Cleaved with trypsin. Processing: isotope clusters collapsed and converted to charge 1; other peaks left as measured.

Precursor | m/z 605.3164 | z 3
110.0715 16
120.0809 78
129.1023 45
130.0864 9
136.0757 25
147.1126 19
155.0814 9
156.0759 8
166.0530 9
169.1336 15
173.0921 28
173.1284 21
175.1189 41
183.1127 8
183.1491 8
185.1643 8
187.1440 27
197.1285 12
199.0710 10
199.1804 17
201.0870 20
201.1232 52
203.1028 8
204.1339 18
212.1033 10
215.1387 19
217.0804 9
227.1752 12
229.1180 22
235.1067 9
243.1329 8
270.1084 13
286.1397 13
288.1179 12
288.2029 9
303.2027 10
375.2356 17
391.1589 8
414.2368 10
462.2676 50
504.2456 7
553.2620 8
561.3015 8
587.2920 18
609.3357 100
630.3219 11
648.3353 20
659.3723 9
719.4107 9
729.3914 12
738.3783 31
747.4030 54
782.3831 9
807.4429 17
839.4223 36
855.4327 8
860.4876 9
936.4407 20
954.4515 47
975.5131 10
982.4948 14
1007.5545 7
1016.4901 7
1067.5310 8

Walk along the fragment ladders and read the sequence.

The precursor appears at m/z 605.3164 with charge 3+; its neutral mass is 1812.927 Da.

Here is the y series, read from the C-terminus and starting from water plus a proton (19.018):
y1 175.1189: +156.1011 = R
y2 288.2029: +113.0840 = L/I
y3 375.2356: +87.0327 = S
y4 462.2676: +87.0320 = S
y5 609.3357: +147.0681 = F
y6 738.3783: +129.0426 = E
y7 839.4223: +101.0440 = T
y8 954.4515: +115.0292 = D
y9 1067.5310: +113.0795 = L/I
Delta mass, final y ion to intact peptide (MH+): 746.40 = a gap (residues unknown)

The b series is read from the N-terminus and starts from a proton (1.007):
b? 414.2368: +413.2295 = a gap (residues unknown)
b? 561.3015: +147.0647 = F
b? 648.3353: +87.0338 = S
b? 747.4030: +99.0677 = V
b? 860.4876: +113.0846 = L/I
b? 975.5131: +115.0255 = D

From these steps alone: {413.2295}FSVLDTEFSSLR. L = Leu or Ile.

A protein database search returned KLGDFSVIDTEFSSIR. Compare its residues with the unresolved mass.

The gap of 413.2295 is KLGD, calculated 413.227.
Its calculated mass is 1812.926 Da, and the precursor gives 1812.927.

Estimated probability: 99%
Assignments: 609.34: y5 | 120.08: Imm-F | 747.40: b7 | 201.12: int. SI | 462.27: y4 | 954.45: y8 | 175.12: y1 | 839.42: y7 | 738.38: y6 | 229.12: int. ID | 173.13: int. SI-CO | 648.34: b6 | 936.44: y8-H2O | 375.24: y3 | 286.14: int. LGD | 729.39: b7-H2O | 630.32: b6-H2O | 199.07: int. DT-H2O | 414.24: b4 | 975.51: b9 | 288.20: y2 | 217.08: int. DT | 719.41: a7 | 860.49: b8 | 235.11: int. FS | 561.30: b5 | 183.11: int. SI-H2O | 1067.53: y9